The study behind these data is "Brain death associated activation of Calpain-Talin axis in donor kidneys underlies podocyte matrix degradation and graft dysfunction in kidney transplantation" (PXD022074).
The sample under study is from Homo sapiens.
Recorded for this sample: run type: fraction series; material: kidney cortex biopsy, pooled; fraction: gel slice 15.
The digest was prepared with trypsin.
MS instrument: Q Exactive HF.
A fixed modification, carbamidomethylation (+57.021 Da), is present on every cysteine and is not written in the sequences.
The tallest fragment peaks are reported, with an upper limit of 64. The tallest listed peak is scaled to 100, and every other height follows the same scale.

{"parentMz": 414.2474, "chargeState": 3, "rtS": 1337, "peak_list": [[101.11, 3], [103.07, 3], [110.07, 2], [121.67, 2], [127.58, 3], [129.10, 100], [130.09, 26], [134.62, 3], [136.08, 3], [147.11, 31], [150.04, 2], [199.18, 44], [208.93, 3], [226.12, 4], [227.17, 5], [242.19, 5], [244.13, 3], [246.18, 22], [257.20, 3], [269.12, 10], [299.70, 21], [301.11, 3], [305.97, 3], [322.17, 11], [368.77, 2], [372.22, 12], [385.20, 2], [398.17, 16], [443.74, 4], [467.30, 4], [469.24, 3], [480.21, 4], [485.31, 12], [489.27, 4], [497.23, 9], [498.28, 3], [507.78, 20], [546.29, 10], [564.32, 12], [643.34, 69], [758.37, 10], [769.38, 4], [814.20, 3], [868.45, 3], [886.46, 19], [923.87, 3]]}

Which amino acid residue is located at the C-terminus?
Lysine, i.e. K.

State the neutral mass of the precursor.
The expression (m/z − 1.00728) × 3 evaluates to 1239.720 Da.

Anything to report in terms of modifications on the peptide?
No, nothing to report.

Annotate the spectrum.
101.11 → imm K
129.10 → y1-H2O
130.09 → y1-NH3
147.11 → y1
199.18 → a2
227.17 → b2
242.19 → b4(2+)
244.13 → internal KD
246.18 → y2
257.20 → internal KK
269.12 → internal PGN
299.70 → b5(2+)
301.11 → internal GNE
322.17 → y6(2+)
372.22 → internal KKD
398.17 → internal PGNE
443.74 → y8(2+)
485.31 → internal LKKD
489.27 → y4
497.23 → internal PGNEV
498.28 → b9(2+)
507.78 → y9(2+)
546.29 → y5
564.32 → y10(2+)
643.34 → y6
758.37 → y7
868.45 → y8-H2O
886.46 → y8

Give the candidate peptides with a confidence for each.
LLKKDPGNEVK
P(correct): 99%

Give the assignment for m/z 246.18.
The ion at m/z 246.18 is y2, corresponding to the last 2 residues (VK), charge 1+.

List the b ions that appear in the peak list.
b2, b4, b5 and b9.

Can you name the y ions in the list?
y1, y2, y4, y5, y6, y7, y8, y9 and y10.

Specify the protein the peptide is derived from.
Enoyl-CoA delta isomerase 2 (ECI2, O75521), residues 52 to 62.